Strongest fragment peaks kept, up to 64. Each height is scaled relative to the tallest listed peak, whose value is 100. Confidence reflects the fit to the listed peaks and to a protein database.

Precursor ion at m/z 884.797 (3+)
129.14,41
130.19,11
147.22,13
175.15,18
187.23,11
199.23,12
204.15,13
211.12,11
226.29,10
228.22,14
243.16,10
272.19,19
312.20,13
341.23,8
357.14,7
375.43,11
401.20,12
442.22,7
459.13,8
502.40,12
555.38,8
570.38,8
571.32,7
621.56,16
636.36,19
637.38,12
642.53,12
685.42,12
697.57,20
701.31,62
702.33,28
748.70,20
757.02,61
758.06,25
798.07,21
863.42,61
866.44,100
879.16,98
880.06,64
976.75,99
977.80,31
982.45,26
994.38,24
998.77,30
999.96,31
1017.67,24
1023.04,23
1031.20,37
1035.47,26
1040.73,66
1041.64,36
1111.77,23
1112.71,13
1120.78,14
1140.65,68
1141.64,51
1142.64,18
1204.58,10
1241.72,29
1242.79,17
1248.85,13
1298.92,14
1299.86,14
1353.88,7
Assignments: y_1 175.15 | y_3 401.20 | y_4 502.40 | y_10 1140.65 | y_11 1241.72 | y_11^2 621.56 | y_12^2 685.42 | y_18^2 976.75 | y_23^2 1248.85 | b_6 701.31 | b_14^2 757.02 | b_13-H2O^2 697.57 | a_1 129.14 | b_12^2 or b_18^3 642.53 | parent-H2O^3 879.16 | b_6 M+1 702.33 | y_10 M+1 1141.64 | y_11 M+1 1242.79
Candidate sequences:
* RWEGGDPGVSNQKTPTTILLTPER | 90%
Modified residues: none
Organism: Mus musculus
Observed mass: 2651.369 Da
Residues whose order the peaks leave open: W2-D6, P7-Q12, P15-L20, P22-E23

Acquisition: The sample was prepared from Mus musculus. Experimental condition: strain: Swiss; material: brain synaptic membrane fraction; time: postnatal day 15. The proteins had been digested by trypsin. Acquisition: HCD on Orbitrap Fusion. Low-resolution MS/MS; allow 0.5 m/z on fragment masses.